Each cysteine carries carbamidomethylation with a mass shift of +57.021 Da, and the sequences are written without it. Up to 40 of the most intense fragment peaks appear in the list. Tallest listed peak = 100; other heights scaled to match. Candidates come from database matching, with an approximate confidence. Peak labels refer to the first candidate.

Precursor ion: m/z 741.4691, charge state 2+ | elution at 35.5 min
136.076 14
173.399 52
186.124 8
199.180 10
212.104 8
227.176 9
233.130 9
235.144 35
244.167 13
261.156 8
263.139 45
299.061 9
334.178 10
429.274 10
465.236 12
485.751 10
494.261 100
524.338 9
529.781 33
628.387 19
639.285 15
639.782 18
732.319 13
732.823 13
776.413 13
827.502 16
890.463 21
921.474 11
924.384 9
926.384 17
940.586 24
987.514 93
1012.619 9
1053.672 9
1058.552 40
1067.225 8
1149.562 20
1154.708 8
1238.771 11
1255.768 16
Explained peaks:
y(2)	244.167
y(7)	827.502
y(8)	940.586
y(9)	1053.672
y(11)	1255.768
y(11)(2+)	628.387
b(2)	227.176
b(4)	429.274
b(11)	1238.771
a(2)	199.180
Putative IDs: {"LLTTILLNDKLPK": 0.99}
Modifications: none | Elemental formula: C69H124N16O19 | Matched intensity: 17% | Cleavages seen: 5 of 12 | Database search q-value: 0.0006 | Source protein: Pvc16 N-terminal domain-containing protein (FEAC_27450, A0A0D8FQE4) | Protein positions: 103-115 | Taxon: Ferrimicrobium acidiphilum | Observed mass: 1480.924 Da

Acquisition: The sample derives from Ferrimicrobium acidiphilum DSM 19497. The study asks which respiratory proteins let the acidophilic actinobacterium Ferrimicrobium acidiphilum oxidise extracellular ferrous iron, combining in situ absorbance kinetics on intact cells with genomic and proteomic analysis. For the proteome, a single cell pellet was digested and fractionated offline into 12 fractions, each analysed by LC-MS/MS. The sample: run type: fraction series; strain: DSM 19497; material: cells; fraction: basic reverse phase fraction 06. The digest was prepared with trypsin. Precursors were fragmented using HCD; instrument: Orbitrap Fusion.